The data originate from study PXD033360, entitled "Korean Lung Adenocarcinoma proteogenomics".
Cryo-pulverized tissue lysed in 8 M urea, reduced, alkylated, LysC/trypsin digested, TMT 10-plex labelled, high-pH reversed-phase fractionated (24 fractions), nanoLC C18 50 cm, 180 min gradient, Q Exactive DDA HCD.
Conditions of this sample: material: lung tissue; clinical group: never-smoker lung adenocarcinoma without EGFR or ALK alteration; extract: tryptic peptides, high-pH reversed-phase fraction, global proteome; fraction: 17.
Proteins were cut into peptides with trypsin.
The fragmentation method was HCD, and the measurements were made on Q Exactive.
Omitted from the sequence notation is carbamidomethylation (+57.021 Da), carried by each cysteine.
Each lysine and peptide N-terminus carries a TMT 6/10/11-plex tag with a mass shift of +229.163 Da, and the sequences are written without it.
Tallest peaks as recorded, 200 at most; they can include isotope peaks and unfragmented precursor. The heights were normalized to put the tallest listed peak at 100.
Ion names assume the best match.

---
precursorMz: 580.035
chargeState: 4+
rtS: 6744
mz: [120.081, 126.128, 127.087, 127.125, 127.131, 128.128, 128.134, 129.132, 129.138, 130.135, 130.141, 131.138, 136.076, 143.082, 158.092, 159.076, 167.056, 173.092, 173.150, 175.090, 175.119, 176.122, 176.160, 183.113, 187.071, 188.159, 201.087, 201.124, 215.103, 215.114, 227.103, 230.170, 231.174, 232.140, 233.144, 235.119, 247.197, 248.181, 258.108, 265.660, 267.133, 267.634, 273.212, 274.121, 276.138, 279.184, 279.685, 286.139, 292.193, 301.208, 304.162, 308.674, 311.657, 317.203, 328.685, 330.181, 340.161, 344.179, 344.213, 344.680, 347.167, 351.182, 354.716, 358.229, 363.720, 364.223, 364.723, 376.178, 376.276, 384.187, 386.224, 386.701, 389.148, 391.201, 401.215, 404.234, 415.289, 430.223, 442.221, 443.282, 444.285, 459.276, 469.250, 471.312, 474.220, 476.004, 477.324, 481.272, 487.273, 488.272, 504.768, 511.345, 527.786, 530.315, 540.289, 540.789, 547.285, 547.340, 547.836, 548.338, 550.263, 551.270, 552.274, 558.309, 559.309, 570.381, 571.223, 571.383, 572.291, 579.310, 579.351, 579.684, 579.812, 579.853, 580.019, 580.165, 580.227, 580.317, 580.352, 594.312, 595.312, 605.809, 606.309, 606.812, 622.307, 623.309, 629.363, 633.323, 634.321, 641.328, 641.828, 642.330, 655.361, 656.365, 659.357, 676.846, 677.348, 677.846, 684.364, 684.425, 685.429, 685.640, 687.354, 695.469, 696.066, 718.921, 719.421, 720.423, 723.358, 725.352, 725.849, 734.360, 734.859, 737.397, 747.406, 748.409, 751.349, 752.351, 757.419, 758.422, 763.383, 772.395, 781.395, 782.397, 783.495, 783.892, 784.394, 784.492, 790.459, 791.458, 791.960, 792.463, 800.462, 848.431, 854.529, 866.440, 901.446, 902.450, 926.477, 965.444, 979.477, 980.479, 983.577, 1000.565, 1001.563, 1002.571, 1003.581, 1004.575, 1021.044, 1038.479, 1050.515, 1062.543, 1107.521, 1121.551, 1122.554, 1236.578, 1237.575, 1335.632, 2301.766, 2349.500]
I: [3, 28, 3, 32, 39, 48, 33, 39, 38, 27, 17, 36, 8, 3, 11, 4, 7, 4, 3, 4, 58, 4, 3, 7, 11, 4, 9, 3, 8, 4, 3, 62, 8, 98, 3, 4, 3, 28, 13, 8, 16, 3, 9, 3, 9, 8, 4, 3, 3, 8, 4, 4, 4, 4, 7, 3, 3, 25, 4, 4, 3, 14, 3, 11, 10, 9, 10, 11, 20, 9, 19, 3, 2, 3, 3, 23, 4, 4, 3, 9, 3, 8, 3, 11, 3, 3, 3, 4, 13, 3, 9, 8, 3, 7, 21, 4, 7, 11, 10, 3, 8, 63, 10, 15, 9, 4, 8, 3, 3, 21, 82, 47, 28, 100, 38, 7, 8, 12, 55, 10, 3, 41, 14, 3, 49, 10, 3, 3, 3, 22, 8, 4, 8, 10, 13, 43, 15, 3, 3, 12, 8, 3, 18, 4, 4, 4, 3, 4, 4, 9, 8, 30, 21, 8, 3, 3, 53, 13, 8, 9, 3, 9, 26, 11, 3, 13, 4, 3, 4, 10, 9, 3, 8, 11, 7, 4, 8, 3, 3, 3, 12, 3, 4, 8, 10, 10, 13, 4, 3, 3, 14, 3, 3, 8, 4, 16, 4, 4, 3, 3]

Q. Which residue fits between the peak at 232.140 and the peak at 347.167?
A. The residue matching the gap of 115.027 is aspartate (D), residue mass 115.027.

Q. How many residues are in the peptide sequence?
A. 20 residues long.

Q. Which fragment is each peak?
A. 175.119 (y1 +R), 232.140 (y2 +G), 347.167 (y3 +D), 547.285 (y5 +SI), 781.395 (y7 +PH), 391.201 (y7²⁺), 469.250 (y8²⁺ +R), 504.768 (y9²⁺ +A), 540.289 (y10²⁺ +A), 605.809 (y11²⁺ +M), 641.328 (y12²⁺ +A), 676.846 (y13²⁺ +A), 734.360 (y14²⁺ +D), 783.892 (y15²⁺ +V), 317.203 (b1 +S), 404.234 (b2 +S), 551.270 (b3 +M[+15.9949]), 622.307 (b4 +A), 751.349 (b5 +E), 965.444 (b7 +VD), 1107.521 (b9 +AA), 158.092 (y1-NH3), 215.114 (y2-NH3), 763.383 (y7-H2O), 1062.543 (y10-NH3), 725.352 (y14-H2O²⁺), 386.224 (b2-H2O), 487.273 (b3-CH4SO), 558.309 (b4-CH4SO), 687.354 (b5-CH4SO), 901.446 (b7-CH4SO), 594.312 (a4), 723.358 (a5), 143.082 (internal AA), 159.076 (internal DA-CO), 173.092 (internal AE-CO), 183.113 (internal SI-H2O), 187.071 (internal DA), 201.087 (internal AE), 201.124 (internal SI), 215.103 (internal VD), 235.119 (internal PH), 258.108 (internal DAA), 274.121 (internal AAM), 286.139 (internal VDA), 389.148 (internal DAAM), 430.223 (internal MAAR), 550.263 (internal PHSID), 230.170 (intact tag), 126.128 (reporter), 127.125 (reporter), 127.131 (reporter), 128.128 (reporter), 128.134 (reporter), 129.132 (reporter), 129.138 (reporter), 130.135 (reporter), 130.141 (reporter), 131.138 (reporter), 176.122 (y1 13C), 231.174 (intact tag 13C), 233.144 (y2 13C), 488.272 (b3-CH4SO 13C), 540.789 (y10²⁺ 13C), 552.274 (b3 13C), 559.309 (b4-CH4SO 13C), 595.312 (a4 13C), 606.309 (y11²⁺ 13C), 606.812 (y11²⁺ 13C2), 623.309 (b4 13C), 641.828 (y12²⁺ 13C), 642.330 (y12²⁺ 13C2), 677.348 (y13²⁺ 13C), 677.846 (y13²⁺ 13C2), 725.849 (y14-H2O²⁺ 13C), 734.859 (y14²⁺ 13C), 752.351 (b5 13C), 782.397 (y7 13C), 784.394 (y15²⁺ 13C), 902.450 (b7-CH4SO 13C)

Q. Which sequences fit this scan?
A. SSM[+15.9949]AEVDAAMAARPHSIDGR (prob. 0.99)

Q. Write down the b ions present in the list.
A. b1, b2, b3, b4, b5, b7 and b9.

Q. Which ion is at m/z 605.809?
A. Peak at m/z 605.809, assigned y11²⁺: the last 11 residues (MAARPHSIDGR), charge 2+.

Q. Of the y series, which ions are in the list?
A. y1, y2, y3, y5, y7, y8, y9, y10, y11, y12, y13, y14 and y15.